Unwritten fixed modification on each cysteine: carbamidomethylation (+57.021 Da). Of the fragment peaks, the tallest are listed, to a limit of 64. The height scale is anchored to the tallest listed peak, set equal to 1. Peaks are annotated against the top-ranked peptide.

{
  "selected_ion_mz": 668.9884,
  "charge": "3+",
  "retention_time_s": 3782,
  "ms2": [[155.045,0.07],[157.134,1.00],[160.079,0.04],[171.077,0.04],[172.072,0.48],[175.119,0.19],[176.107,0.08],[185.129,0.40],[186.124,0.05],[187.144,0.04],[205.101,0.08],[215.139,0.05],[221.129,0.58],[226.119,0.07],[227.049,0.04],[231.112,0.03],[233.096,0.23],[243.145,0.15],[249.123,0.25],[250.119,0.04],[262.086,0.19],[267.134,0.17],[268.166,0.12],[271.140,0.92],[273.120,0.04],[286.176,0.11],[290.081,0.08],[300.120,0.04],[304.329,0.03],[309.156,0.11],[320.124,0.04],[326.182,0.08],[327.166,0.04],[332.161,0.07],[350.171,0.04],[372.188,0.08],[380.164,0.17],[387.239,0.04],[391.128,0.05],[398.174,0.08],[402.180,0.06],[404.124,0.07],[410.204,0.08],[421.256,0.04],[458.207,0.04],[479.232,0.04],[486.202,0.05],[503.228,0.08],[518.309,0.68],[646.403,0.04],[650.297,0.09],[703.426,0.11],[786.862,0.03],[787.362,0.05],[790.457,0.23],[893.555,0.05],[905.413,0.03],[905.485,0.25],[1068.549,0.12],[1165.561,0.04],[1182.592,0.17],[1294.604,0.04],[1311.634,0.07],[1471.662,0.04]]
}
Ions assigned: 175.12 (y1 +R); 421.26 (y3 +FV); 518.31 (y4 +P); 646.40 (y5 +K); 703.43 (y6 +G); 790.46 (y7 +S); 905.49 (y8 +D); 1068.55 (y9 +Y); 1182.59 (y10 +N); 1311.63 (y11 +E); 1471.66 (y12 +C); 786.86 (y13(2+) +T); 185.13 (b2 +AI); 286.18 (b3 +T); 1165.56 (y10-17); 1294.60 (y11-17); 268.17 (b3-18); 157.13 (a2); 186.12 (int GK); 187.14 (int IT-28); 215.14 (int IT); 221.13 (int TF-28); 231.11 (int TF-18); 249.12 (int TF); 262.09 (int TC); 290.08 (int CE); 332.16 (int TFT-18); 350.17 (int TFT); 391.13 (int TCE); 404.12 (int CEN); 787.36 (y13(2+) isotope)
Top hit: AITFTCENYDSGKPFVR (99%)
Modifications: only the fixed ones
Formula: C89H133N23O28S
Monoisotopic mass: 2003.9411 Da
Precursor error: +1.1 ppm
Matched intensity: 59%
Bonds covered: 14 of 16
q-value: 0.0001
Residues the ladder does not order: A1-I2, F15-V16

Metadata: Peptides were generated by digestion with trypsin. The spectra were recorded on Q Exactive.